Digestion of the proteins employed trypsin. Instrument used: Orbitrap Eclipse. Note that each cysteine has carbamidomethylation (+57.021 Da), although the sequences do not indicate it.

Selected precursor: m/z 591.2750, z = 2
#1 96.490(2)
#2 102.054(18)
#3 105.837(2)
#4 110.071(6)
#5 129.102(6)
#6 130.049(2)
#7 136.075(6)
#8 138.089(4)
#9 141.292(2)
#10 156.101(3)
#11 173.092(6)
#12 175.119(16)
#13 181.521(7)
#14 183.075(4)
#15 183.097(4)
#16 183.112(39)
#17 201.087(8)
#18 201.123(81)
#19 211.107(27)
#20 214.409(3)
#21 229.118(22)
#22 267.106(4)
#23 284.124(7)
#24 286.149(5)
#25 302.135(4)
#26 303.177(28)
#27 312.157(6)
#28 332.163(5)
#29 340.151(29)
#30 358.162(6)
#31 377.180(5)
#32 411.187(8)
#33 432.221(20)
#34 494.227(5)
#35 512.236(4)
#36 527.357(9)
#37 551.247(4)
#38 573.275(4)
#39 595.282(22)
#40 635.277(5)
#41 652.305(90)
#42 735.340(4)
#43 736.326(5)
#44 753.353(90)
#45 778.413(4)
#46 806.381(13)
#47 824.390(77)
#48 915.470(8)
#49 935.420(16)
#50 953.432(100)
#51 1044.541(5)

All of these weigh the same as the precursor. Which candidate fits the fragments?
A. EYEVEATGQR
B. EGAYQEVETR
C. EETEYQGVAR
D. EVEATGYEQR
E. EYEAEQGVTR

The answer is D.

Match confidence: secure, 99%
Fragment annotation: {"102.054": "a1", "136.075": "Imm-Y", "173.092": "int(AT)", "175.119": "y1", "183.075": "int(EA-H2O)", "201.087": "int(EA)", "201.123": "a2", "211.107": "b2-H2O", "229.118": "b2", "284.124": "int(EAT-H2O)", "286.149": "y2-NH3", "302.135": "int(EAT)", "303.177": "y2", "340.151": "b3-H2O", "358.162": "b3", "377.180": "y6²⁺", "411.187": "b4-H2O", "432.221": "y3", "512.236": "b5-H2O", "595.282": "y4", "635.277": "y5-NH3", "652.305": "y5", "735.340": "y6-H2O", "736.326": "y6-NH3", "753.353": "y6", "806.381": "y7-H2O", "824.390": "y7", "935.420": "y8-H2O", "953.432": "y8"}